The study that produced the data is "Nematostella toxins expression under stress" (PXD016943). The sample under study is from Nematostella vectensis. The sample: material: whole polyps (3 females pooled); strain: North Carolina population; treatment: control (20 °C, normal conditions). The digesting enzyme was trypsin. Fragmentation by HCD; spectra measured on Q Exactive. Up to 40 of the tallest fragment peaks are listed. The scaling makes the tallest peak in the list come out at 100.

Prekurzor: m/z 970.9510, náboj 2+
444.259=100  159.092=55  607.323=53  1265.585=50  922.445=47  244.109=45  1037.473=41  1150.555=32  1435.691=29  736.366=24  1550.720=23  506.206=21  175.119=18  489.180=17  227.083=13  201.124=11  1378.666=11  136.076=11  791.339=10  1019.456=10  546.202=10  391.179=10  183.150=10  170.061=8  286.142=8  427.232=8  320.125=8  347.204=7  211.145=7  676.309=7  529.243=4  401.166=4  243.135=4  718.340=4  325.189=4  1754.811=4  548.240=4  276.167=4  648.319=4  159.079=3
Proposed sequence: WGFDGLDLDWEYPATR
Estimated probability: 0.99
Modifications: none | Formula: C91H121N21O27 | Theoretical neutral mass: 1939.8741 Da | Error: +6.9 ppm | Intensity explained: 87% | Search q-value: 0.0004 | Precursor neutral mass: 1939.887 Da | Specificity: one end was not made by the enzyme
Assignments: 175.119 (y1); 276.167 (y2); 347.204 (y3); 444.259 (y4); 607.323 (y5); 736.366 (y6); 922.445 (y7); 1037.473 (y8); 1150.555 (y9); 1265.585 (y10); 1378.666 (y11); 1435.691 (y12); 1550.720 (y13); 1754.811 (y15); 244.109 (b2); 391.179 (b3); 506.206 (b4); 676.309 (b6); 791.339 (b7); 1019.456 (b9); 427.232 (y4-NH3); 648.319 (a6); 286.142 (DGL internal); 320.125 (GFD internal); 401.166 (DGLD internal); 136.076 (imm Y); 159.092 (imm W)